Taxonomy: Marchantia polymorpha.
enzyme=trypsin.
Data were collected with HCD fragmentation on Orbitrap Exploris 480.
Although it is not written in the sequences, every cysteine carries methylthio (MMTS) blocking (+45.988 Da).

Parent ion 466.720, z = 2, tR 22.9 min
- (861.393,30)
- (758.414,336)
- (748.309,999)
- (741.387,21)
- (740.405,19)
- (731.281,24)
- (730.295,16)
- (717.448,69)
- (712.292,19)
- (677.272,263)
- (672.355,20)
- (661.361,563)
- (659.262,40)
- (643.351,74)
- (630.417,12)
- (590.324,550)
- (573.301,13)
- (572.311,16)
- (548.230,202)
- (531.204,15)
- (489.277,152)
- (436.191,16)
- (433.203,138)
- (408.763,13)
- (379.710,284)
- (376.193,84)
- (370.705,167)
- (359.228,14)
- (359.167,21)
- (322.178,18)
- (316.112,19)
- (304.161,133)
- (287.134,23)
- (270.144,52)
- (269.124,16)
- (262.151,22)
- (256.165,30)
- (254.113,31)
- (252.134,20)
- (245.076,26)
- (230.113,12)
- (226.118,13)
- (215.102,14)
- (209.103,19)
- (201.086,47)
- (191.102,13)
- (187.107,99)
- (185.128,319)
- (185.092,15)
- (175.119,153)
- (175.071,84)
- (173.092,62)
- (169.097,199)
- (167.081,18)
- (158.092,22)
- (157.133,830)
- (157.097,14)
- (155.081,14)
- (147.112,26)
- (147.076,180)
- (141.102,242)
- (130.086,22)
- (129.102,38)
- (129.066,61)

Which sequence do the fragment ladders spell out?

A neutral mass of 931.425 Da follows from the precursor at m/z 466.720 with charge 2+.

y series read C-terminus first; origin at water plus a proton (19.018):
y1 175.119: +156.101 = R
y2 304.161: +129.042 = E
y3 433.203: +129.042 = E
y4 548.230: +115.027 = D
y5 677.272: +129.042 = E
y6 748.309: +71.037 = A
y7 861.393: +113.084 = L/I
Taking the last y ion from MH+ leaves 71.04 = A

Starting from a proton (1.007), the b series reads from the N-terminus:
b2 185.128: +184.121 = a gap consistent with A + L/I
b3 256.165: +71.037 = A

Result: ALAEDEER, 931.425 Da (calculated). Note that the steps do not separate L from I.

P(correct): 99%
Marked peaks: 157.13 a2; 158.09 y1-NH3; 173.09 internal AE-CO; 175.12 y1; 185.13 b2; 201.09 internal AE; 245.08 internal ED; 256.17 b3; 287.13 y2-NH3; 304.16 y2; 316.11 internal AED; 433.20 y3; 531.20 y4-NH3; 548.23 y4; 659.26 y5-H2O; 677.27 y5; 730.30 y6-H2O; 731.28 y6-NH3; 748.31 y6; 861.39 y7